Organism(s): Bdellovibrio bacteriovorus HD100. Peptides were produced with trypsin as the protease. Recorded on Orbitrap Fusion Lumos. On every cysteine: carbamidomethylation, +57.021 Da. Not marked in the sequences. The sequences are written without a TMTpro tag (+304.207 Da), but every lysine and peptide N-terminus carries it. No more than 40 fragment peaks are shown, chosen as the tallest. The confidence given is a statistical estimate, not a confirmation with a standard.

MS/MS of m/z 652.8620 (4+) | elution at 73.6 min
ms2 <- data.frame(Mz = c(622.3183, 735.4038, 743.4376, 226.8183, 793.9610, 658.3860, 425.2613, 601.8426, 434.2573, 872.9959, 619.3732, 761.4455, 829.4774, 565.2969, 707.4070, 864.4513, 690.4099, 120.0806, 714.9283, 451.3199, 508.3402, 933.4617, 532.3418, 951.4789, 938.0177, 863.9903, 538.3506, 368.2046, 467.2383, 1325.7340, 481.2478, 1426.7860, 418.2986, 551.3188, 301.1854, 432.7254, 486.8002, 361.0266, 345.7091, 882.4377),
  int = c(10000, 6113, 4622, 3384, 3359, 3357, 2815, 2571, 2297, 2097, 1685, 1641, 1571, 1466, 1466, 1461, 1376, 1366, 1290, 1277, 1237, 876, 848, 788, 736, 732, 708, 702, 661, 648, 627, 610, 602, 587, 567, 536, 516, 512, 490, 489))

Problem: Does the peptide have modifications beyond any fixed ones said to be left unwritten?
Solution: Nope.

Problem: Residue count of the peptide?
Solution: Peptide length = 18 residues.

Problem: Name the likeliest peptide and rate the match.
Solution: EMGLESATGILTEKDHLR
Confidence: 0.99

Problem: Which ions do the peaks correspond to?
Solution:
425.26	y3
486.80	y5^2
551.32	y6^2
601.84	y7^2
658.39	y8^2
714.93	y9^2
743.44	y10^2
793.96	y11^2
829.48	y12^2
873.00	y13^2
434.26	b1
565.30	b2
622.32	b3
735.40	b4
864.45	b5
951.48	b6
863.99	y13-18^2
933.46	b6-18
707.41	a4

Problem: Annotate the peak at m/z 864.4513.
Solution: At m/z 864.4513 the ion is b5, which denotes the first 5 residues (EMGLE), charge 1+.

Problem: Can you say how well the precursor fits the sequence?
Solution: Taking 652.8620 as the calculated m/z, the error equals +0.1 ppm.

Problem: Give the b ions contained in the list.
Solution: b1, b2, b3, b4, b5 and b6.